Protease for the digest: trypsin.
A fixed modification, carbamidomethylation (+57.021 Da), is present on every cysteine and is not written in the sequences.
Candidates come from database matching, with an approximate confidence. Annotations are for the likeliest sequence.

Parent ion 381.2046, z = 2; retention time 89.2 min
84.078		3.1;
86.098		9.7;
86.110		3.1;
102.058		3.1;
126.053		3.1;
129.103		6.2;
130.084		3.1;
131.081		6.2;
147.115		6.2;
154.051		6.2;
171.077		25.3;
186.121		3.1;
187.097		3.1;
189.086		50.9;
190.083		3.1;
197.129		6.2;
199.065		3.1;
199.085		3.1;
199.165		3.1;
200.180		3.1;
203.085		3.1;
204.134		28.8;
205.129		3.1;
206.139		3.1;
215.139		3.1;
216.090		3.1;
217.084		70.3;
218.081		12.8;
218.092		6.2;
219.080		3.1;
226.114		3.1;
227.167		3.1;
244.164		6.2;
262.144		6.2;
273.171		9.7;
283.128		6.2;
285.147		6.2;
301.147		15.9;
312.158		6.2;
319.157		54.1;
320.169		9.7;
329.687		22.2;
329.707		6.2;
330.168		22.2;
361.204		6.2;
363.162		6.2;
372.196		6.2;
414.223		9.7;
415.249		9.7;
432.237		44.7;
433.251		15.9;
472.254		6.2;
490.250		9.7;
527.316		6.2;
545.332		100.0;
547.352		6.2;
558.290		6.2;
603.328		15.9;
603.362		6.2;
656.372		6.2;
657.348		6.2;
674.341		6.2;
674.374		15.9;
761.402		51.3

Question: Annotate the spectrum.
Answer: y1 +K at 147.115, y2 +G at 204.134, y3 +N[Deamidated] at 319.157, y4 +I at 432.237, y5 +I at 545.332, y5²⁺ at 273.171, y6 +E at 674.374, b2 +SE at 217.084, b3 +I at 330.168, b5 +IN[Deamidated] at 558.290, y1-H2O at 129.103, y1-NH3 at 130.084, y2-H2O at 186.121, y3-H2O at 301.147, y6-H2O at 656.372, y6-NH3 at 657.348, b2-H2O at 199.065, b3-H2O at 312.158, a2 at 189.086, prec-H2O²⁺ at 372.196, prec at 761.402, immonium L/I at 86.098, immonium E at 102.058, b2 isotope at 218.092

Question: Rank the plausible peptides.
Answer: SEIIN[Deamidated]GK
ID confidence: confident, 99%
Alternatives: none

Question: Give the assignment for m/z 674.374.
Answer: The ion y6 accounts for m/z 674.374: the last 6 residues (EIINGK), charge 1+.